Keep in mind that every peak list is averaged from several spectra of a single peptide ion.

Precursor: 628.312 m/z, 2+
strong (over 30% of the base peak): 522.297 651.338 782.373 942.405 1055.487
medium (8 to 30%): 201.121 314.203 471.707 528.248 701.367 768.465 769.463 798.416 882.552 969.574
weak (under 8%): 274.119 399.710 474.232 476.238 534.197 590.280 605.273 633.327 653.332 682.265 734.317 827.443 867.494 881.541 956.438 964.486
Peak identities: {"522.297": "y4", "651.338": "y5", "782.373": "y6", "942.405": "y7", "471.707": "y7++", "1055.487": "y8", "528.248": "y8++", "201.121": "b2", "314.203": "b3", "474.232": "b4", "605.273": "b5", "734.317": "b6", "633.327": "y5-H2O", "274.119": "internal-LC[Carbamidomethyl]", "534.197": "internal-LC[Carbamidomethyl]ME"}
Sequence: SLLC[Carbamidomethyl]MEFLSR
Confidence: 0.99
Also possible: none
Mods: carbamidomethylation on C4
Elemental formula: C54H90N14O16S2
Bonds covered: 5 of 9

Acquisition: The specimen is from Zea mays. Note that fragmentation was by CID.